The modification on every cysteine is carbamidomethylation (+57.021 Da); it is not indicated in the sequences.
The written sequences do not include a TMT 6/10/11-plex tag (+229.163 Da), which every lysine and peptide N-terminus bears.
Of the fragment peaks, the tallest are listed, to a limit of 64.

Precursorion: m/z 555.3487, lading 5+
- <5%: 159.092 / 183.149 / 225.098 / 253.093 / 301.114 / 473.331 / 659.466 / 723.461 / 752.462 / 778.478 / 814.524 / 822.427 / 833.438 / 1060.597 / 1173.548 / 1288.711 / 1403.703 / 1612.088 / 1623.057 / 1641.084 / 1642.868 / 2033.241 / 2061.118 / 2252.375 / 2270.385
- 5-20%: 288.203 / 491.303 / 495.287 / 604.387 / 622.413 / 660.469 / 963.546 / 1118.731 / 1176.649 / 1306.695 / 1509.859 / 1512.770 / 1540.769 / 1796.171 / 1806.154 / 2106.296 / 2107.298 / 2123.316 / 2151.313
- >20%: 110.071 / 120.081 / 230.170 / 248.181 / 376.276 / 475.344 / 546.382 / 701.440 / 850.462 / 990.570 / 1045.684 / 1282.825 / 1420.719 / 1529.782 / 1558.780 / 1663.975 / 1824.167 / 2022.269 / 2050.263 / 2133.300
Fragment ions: 376.28 y(1); 475.34 y(2); 2050.26 b(12); 1824.17 b(10); 2133.30 b(13)-H2O; 230.17 intact tag; 2022.27 a(12); 1282.83 b(7); 120.08 immonium F; 1796.17 a(10); 2151.31 b(13); 2123.32 a(13); 1806.15 b(10)-H2O; 622.41 y(3); 1623.06 b(8)-NH3; 723.46 y(4); 2033.24 b(12)-NH3
Best hit: IRKPTLDKPSPETFVK, probability 0.90
PTMs: only the fixed ones | Precursor mass error: -0.5 ppm | Explained intensity: 37% | Protein: Very-long-chain 3-oxoacyl-CoA reductase (HSD17B12, Q53GQ0) | Measured neutral mass: 2771.707 Da

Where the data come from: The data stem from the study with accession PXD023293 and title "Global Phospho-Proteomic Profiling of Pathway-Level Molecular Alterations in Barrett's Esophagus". Organism: Homo sapiens. Conditions of this sample: material: esophageal biopsy; multiplexed: Barrett's esophagus, paired adjacent normal and non-Barrett's control biopsies. Cleaved with trypsin. MS used: Q Exactive HF-X. Where isotope peaks gave a fragment's charge, it was converted to its singly charged m/z.